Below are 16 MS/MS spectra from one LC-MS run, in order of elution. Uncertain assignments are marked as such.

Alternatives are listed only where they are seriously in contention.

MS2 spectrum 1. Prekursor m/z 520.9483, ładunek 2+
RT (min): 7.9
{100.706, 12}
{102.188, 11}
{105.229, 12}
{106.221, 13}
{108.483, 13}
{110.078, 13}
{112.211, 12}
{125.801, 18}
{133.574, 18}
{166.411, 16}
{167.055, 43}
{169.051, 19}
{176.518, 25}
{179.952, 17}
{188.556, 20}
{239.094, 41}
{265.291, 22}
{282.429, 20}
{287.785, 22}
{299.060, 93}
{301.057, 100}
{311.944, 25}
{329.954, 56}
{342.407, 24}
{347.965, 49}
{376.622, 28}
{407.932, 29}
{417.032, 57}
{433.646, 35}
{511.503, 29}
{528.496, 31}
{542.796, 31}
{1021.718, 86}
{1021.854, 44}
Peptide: unidentified

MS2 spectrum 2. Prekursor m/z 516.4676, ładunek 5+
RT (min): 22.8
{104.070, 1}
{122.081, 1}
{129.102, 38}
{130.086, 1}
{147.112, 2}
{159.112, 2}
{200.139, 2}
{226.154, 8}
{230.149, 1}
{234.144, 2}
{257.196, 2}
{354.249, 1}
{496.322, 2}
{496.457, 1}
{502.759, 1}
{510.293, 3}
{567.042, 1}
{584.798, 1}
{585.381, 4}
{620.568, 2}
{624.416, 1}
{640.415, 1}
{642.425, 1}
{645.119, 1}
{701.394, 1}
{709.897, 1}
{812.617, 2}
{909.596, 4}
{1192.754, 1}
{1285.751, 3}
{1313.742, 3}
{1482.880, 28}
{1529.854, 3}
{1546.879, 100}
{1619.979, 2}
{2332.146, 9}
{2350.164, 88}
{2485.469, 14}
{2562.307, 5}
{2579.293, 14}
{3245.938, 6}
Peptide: no reliable match

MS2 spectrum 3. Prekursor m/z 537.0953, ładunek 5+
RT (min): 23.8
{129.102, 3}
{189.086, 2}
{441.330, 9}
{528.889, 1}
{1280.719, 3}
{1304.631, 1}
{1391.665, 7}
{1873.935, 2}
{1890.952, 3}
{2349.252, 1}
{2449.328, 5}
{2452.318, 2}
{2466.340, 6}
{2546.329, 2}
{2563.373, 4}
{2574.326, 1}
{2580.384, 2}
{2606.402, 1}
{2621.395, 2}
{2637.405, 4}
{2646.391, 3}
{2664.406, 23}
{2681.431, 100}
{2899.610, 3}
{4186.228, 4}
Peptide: TNTKGKRRGTRYMFSRPFRKHG
Confidence: 60%
Assigned peaks: 2449.33 = y20-NH3+ | 2452.32 = b20-NH3+ | 2466.34 = y20+ | 2563.37 = y21-NH3+ | 2580.38 = y21+ | 2606.40 = b21+ | 2681.43 = p+

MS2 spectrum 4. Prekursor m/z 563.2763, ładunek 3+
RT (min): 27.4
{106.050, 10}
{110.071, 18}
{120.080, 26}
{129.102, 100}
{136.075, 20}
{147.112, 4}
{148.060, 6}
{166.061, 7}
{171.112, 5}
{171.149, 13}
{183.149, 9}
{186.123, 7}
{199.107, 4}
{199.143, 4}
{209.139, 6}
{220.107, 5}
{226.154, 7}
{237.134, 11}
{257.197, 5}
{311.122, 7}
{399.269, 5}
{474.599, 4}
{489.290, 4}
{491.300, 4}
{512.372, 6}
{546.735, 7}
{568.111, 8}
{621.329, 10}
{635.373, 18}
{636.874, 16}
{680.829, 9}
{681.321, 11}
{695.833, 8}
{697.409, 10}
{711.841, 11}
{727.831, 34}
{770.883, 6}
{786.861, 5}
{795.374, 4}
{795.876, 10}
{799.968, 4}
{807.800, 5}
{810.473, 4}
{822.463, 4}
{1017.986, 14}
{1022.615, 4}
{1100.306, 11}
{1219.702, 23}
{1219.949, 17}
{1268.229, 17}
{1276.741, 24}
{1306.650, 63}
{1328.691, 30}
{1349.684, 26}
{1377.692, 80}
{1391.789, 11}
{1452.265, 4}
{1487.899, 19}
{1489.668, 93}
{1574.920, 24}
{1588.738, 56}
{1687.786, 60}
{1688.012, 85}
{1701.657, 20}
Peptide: VVEFRHMRNHAYE
Confidence: 90%
Assigned peaks: 110.07 = immonium H | 120.08 = immonium F | 136.08 = immonium Y | 148.06 = y1+ | 171.15 = a2+ | 199.14 = b2+ | 311.12 = y2+ | 770.88 = b12++ | 1306.65 = b10+ | 1377.69 = b11+ | 1489.67 = y11+ | 1588.74 = y12+

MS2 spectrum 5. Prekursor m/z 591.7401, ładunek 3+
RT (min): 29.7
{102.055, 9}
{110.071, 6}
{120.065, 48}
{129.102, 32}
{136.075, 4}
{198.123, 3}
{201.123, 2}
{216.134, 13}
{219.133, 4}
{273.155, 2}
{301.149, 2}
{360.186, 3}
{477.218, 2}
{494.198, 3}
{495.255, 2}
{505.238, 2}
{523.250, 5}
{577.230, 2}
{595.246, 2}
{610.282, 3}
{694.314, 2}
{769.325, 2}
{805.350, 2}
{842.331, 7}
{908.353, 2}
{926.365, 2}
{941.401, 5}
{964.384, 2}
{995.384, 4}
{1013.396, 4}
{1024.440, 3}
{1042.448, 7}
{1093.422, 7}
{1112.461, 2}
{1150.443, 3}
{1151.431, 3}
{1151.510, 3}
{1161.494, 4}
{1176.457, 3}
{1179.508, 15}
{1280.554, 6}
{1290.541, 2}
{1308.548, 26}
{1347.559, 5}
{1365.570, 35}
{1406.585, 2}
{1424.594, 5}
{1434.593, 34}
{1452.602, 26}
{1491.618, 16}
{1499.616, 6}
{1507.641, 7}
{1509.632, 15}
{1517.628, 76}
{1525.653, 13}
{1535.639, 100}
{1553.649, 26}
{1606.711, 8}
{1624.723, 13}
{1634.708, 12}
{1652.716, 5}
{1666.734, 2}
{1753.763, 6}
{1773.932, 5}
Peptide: unassigned
Seems to contain ions of: SKGSYSCEVTHEGSTVT, charge 3, m/z 591.27; its peaks: 120.07 = y1+ | 216.13 = b2+ | 219.13 = y2+ | 273.16 = b3+ | 360.19 = b4+ | 523.25 = b5+ | 610.28 = b6+ | 842.33 = b8+ | 941.40 = b9+ | 1042.45 = b10+ | 1179.51 = b11+ | 1308.55 = b12+ | 1365.57 = b13+ | 1452.60 = b14+ | 1553.65 = b15+ | 1652.72 = b16+

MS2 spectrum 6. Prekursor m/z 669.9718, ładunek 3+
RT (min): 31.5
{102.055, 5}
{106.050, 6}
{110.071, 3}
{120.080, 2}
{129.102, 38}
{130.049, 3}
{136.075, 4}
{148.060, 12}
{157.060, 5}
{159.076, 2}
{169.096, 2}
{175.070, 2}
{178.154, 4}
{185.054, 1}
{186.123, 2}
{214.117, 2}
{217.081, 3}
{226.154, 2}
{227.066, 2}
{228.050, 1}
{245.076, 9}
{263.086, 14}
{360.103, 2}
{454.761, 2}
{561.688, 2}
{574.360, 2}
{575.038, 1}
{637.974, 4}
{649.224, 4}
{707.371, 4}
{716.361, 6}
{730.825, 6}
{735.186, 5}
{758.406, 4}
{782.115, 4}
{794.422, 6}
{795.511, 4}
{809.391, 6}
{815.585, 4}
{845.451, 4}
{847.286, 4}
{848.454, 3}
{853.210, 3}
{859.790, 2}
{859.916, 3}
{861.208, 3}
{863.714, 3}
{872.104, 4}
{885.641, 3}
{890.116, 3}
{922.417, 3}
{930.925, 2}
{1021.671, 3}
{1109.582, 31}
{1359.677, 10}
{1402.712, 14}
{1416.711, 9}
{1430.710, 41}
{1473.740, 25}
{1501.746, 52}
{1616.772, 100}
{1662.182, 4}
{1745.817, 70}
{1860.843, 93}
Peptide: GKRYRAVYDYSAADEDE
Confidence: 95%
Assigned peaks: 102.06 = immonium E | 130.05 = y1-H2O+ | 136.08 = immonium Y | 148.06 = y1+ | 159.08 = int SA | 169.10 = b2-NH3+ | 186.12 = b2+ | 245.08 = y2-H2O+ | 263.09 = y2+ | 360.10 = int DED | 649.22 = y6+ | 922.42 = b16-NH3++ | 930.93 = b16++ | 1109.58 = b9+ | 1359.68 = b11+ | 1402.71 = a12+ | 1430.71 = b12+ | 1501.75 = b13+ | 1616.77 = b14+ | 1745.82 = b15+ | 1860.84 = b16+

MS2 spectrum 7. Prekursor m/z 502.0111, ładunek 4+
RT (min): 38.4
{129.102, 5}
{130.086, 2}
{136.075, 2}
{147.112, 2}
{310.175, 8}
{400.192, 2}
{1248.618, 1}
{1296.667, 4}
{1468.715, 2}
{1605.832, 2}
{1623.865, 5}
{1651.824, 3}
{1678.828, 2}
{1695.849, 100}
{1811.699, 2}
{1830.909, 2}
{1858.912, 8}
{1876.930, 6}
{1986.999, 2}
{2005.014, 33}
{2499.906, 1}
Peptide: ARGDFFRATSRLTTDYK
Confidence: 60%
Assigned peaks: 129.10 = y1-H2O+ | 130.09 = y1-NH3+ | 136.08 = immonium Y | 147.11 = y1+ | 310.18 = y2+ | 400.19 = b4+ | 1248.62 = b11-NH3+ | 1605.83 = y13+ | 1678.83 = b15-NH3+ | 1695.85 = b15+ | 1830.91 = a16+ | 1858.91 = b16+ | 2005.01 = p+

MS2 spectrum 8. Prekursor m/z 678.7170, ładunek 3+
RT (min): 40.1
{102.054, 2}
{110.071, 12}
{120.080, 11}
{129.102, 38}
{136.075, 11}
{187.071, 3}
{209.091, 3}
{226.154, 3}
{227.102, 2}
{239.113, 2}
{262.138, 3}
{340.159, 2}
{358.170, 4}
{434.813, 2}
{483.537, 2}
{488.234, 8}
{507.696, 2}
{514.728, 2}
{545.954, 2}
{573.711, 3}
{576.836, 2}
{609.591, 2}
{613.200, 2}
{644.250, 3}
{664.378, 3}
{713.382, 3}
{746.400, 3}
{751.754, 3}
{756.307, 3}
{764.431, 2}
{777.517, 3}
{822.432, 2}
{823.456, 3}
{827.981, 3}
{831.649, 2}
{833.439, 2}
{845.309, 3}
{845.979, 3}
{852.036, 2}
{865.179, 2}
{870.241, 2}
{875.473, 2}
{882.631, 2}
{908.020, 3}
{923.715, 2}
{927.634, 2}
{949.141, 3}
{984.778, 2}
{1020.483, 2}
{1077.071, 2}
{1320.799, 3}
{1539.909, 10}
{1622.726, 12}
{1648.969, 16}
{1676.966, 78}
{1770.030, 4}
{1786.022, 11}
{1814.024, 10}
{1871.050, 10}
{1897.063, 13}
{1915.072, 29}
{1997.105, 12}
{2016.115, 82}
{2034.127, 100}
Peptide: unidentified

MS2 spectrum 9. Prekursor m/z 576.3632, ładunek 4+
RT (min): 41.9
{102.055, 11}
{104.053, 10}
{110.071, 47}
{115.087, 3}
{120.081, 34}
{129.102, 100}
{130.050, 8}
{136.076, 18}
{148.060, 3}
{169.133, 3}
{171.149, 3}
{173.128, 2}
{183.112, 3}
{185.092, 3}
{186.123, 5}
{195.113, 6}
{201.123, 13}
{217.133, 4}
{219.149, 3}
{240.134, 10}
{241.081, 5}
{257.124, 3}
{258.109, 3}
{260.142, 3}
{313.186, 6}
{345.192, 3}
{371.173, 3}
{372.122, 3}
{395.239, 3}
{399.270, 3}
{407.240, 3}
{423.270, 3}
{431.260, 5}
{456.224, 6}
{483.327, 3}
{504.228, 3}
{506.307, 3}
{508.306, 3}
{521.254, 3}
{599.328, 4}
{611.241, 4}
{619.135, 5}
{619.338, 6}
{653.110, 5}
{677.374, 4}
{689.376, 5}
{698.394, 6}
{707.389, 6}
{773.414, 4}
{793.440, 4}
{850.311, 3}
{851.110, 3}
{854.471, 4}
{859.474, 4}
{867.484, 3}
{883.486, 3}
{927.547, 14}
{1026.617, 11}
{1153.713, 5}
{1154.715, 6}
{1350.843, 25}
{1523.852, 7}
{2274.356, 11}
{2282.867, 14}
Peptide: not identified

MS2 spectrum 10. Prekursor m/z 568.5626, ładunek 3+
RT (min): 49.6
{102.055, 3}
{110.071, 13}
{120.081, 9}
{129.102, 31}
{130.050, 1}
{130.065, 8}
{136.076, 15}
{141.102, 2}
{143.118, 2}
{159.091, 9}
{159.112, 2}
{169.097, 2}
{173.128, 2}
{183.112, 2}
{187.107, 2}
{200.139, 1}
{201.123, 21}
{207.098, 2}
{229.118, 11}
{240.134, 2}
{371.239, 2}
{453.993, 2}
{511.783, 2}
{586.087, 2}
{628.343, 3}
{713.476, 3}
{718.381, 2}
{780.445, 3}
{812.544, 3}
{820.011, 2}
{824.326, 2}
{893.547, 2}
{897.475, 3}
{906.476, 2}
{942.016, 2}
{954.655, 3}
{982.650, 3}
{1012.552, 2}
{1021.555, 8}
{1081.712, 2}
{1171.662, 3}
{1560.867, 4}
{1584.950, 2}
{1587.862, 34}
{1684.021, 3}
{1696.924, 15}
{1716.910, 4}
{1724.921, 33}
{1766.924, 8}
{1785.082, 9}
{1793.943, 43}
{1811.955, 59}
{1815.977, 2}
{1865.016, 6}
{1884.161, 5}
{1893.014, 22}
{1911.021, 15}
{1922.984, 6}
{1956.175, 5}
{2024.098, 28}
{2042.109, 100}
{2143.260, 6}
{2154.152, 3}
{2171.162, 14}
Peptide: not identified

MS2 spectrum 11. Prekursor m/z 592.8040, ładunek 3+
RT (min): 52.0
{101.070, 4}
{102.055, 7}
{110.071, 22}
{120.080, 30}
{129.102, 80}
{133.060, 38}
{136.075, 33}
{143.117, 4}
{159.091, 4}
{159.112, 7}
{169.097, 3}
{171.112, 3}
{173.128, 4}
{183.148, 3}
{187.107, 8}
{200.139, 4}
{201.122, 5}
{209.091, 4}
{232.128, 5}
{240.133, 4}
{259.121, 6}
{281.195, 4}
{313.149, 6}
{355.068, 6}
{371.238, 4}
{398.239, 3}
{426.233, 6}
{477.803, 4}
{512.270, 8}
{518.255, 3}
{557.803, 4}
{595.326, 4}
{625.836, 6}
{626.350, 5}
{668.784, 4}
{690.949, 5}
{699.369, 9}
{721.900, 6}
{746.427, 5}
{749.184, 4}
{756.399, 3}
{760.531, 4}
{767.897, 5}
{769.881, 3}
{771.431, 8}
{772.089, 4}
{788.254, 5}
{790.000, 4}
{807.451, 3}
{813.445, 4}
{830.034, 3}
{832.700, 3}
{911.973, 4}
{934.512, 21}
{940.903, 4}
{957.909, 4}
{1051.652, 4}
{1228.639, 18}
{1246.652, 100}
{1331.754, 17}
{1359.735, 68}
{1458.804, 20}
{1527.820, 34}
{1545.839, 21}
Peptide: no confident match
Seems to contain ions of: KRPFYIEPTNIVSVN, charge 3, m/z 592.99; its peaks: 133.06 = y1+ | 232.13 = y2+ | 934.51 = b7+ | 1246.65 = b10+ | 1359.74 = b11+ | 1458.80 = b12+ | 1545.84 = b13+

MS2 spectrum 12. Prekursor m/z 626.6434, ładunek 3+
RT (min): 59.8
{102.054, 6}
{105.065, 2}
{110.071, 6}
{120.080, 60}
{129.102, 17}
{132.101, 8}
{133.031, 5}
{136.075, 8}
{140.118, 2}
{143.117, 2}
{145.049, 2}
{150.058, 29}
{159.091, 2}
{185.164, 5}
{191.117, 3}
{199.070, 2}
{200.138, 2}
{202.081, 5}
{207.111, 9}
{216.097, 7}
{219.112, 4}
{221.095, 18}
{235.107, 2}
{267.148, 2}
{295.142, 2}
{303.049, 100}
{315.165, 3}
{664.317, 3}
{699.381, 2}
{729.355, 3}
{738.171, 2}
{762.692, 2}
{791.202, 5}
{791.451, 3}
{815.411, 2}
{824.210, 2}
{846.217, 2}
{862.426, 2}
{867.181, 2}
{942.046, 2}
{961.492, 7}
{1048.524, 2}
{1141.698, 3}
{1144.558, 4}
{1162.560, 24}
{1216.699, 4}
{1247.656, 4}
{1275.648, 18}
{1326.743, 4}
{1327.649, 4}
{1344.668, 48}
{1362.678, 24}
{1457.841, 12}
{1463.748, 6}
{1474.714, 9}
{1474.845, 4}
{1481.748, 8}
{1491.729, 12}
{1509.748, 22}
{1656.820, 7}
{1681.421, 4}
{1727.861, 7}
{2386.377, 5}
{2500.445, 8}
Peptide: unknown

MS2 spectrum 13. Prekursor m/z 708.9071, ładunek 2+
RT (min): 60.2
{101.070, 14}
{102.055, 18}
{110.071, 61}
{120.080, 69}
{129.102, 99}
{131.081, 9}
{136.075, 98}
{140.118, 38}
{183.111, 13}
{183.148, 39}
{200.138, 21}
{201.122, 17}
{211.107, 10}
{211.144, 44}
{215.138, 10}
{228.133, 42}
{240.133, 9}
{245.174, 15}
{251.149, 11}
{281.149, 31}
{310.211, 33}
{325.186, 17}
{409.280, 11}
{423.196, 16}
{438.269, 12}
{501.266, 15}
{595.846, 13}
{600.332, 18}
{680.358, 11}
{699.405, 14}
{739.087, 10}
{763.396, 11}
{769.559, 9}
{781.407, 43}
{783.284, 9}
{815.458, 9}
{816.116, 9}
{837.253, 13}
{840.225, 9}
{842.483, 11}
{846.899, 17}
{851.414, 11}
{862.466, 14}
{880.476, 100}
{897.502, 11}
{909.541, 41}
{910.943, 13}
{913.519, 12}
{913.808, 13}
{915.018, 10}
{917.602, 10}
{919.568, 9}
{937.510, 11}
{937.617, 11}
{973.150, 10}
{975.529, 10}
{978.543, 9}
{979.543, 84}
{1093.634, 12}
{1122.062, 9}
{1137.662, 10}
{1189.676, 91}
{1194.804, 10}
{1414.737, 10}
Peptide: INPLVVTKDGVYV
Confidence: 99%
Assigned peaks: 136.08 = immonium Y | 200.14 = a2+ | 211.11 = b2-NH3+ | 228.13 = b2+ | 281.15 = y2+ | 310.21 = int PLV | 325.19 = b3+ | 409.28 = int PLVV | 438.27 = b4+ | 680.36 = y6+ | 763.40 = y7-H2O+ | 781.41 = y7+ | 862.47 = y8-H2O+ | 880.48 = y8+ | 979.54 = y9+ | 1189.68 = y11+

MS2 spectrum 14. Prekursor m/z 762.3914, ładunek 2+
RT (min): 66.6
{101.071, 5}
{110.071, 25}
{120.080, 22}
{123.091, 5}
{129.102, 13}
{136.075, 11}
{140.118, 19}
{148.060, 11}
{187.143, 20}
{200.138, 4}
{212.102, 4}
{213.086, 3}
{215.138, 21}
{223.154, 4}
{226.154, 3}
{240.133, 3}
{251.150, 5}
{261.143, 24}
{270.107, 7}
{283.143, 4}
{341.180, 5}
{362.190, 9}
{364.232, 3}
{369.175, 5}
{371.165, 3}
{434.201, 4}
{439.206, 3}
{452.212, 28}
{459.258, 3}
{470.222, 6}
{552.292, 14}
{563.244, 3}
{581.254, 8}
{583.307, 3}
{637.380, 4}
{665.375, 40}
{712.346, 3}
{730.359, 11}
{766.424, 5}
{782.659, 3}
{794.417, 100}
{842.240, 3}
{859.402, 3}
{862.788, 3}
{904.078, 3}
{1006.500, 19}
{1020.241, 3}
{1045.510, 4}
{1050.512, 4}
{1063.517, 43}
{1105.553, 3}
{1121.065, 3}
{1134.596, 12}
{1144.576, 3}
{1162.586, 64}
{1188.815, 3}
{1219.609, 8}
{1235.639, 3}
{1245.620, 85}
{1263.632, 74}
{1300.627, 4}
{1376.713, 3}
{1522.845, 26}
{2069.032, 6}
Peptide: KELFFQPGTNTIE
Confidence: 35%
Assigned peaks: 101.07 = immonium Q | 120.08 = immonium F | 148.06 = y1+ | 187.14 = int TI-CO | 215.14 = int TI | 240.13 = b2-H2O+ | 261.14 = y2+ | 362.19 = y3+ | 859.40 = y8+ | 1134.60 = a10+ | 1144.58 = b10-H2O+ | 1162.59 = b10+ | 1235.64 = a11+ | 1245.62 = b11-H2O+ | 1263.63 = b11+ | 1376.71 = b12+

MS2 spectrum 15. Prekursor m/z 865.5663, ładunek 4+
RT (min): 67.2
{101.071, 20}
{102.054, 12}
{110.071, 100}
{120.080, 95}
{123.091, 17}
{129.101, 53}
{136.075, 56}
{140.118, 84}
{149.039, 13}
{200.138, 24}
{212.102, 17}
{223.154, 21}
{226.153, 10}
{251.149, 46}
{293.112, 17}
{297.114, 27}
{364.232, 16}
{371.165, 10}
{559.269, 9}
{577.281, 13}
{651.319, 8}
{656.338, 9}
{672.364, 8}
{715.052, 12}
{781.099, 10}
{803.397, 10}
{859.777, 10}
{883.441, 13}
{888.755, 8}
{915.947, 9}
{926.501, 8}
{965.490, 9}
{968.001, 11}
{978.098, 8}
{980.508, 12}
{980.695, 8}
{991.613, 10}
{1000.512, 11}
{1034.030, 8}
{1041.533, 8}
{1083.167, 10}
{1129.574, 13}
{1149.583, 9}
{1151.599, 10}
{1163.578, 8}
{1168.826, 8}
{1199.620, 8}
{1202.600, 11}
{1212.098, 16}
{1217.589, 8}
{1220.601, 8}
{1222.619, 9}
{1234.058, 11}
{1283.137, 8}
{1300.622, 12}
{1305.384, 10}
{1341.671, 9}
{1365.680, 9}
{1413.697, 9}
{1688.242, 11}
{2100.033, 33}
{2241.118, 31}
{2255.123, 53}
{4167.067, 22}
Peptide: no reliable match

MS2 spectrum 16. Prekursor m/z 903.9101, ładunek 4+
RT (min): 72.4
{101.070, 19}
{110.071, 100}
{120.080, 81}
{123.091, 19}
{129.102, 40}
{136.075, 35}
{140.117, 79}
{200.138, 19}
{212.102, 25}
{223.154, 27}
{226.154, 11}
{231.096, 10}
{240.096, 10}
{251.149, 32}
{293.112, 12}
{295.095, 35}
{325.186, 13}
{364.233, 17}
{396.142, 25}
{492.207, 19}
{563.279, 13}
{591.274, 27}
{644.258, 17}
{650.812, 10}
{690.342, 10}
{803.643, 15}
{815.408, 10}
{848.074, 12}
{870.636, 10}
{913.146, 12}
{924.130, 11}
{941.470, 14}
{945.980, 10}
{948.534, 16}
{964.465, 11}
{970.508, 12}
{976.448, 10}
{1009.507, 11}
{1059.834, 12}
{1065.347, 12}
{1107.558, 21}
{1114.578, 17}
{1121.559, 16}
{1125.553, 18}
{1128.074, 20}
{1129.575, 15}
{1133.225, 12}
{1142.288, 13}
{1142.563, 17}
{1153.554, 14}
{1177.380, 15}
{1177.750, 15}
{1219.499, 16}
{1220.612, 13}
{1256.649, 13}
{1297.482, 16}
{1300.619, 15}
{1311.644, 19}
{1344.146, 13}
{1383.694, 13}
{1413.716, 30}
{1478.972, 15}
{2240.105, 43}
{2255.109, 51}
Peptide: unidentified
Seems to contain ions of: AGAEYVVESTGVFTTM[Oxidation]E, charge 2, m/z 903.91; its peaks: 295.10 = y2+ | 396.14 = y3+ | 492.21 = b5+ | 591.27 = b6+ | 644.26 = y5+ | 690.34 = b7+

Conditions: Sample from Bos taurus. Undigested sample; no protease applied.